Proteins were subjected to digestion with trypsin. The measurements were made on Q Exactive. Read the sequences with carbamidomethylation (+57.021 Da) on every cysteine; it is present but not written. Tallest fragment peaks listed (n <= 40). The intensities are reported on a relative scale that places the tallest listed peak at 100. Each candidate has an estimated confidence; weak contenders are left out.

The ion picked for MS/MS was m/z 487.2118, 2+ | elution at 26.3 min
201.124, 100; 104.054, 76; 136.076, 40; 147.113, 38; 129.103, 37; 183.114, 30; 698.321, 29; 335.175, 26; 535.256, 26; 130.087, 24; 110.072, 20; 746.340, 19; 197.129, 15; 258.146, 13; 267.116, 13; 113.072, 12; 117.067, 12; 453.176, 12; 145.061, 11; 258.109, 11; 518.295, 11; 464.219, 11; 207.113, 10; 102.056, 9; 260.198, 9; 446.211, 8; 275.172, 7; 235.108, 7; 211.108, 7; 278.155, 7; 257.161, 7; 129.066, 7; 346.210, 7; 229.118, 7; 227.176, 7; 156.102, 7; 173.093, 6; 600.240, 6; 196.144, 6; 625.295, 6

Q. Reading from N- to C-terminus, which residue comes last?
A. K, lysine.

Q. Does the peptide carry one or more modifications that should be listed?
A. No, none to report.

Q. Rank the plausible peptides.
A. SGMYAEGMK
Estimated confidence: 0.90
Other contenders: AGM[Oxidation]YAEGMK, probability 0.05

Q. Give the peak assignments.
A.
* 102.06 = Imm-E
* 104.05 = Imm-M
* 117.07 = a2
* 129.10 = y1-H2O
* 130.09 = y1-NH3
* 136.08 = Imm-Y
* 145.06 = b2
* 147.11 = y1
* 207.11 = int. YA-CO
* 235.11 = int. YA
* 258.11 = int. AEG
* 278.16 = y2
* 335.18 = y3
* 446.21 = y4-H2O
* 464.22 = y4
* 535.26 = y5
* 698.32 = y6

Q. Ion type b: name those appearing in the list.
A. b2.

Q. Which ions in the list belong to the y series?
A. y1, y2, y3, y4, y5 and y6.

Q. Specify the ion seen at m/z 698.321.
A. Peak m/z 698.321 -> y6: the last 6 residues (YAEGMK), charge 1+.